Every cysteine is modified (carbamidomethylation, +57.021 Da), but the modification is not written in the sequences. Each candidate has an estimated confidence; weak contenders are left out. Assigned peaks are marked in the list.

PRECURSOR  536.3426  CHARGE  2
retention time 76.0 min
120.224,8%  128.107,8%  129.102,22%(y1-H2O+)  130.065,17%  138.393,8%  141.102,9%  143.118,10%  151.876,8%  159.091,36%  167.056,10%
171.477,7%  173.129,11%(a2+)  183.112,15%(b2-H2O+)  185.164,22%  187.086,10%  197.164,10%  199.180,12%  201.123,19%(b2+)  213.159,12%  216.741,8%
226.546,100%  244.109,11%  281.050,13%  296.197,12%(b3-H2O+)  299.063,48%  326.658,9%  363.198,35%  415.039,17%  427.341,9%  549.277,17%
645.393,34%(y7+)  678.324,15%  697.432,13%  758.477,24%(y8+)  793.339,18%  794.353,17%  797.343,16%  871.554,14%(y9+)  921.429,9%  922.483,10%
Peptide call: VTILGLGTIGK (prob. 90%)
Modifications: none | Calculated monoisotopic mass: 1070.6699 Da | Explained intensity: 22% | Source protein: Phosphoglycerate dehydrogenase-like oxidoreductase (Ferpe_0822, H9UBP5) | Protein positions: 147-157 | Precursor neutral mass: 1070.671 Da | Order taken from the database: V1-T2, G5-K11

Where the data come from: Sample source (organism): Fervidobacterium pennivorans DSM 9078. Recorded for this sample: strain: DSM 9078; genome: CP003260. Proteolysis was carried out with trypsin. The instrument was Orbitrap Exploris 480.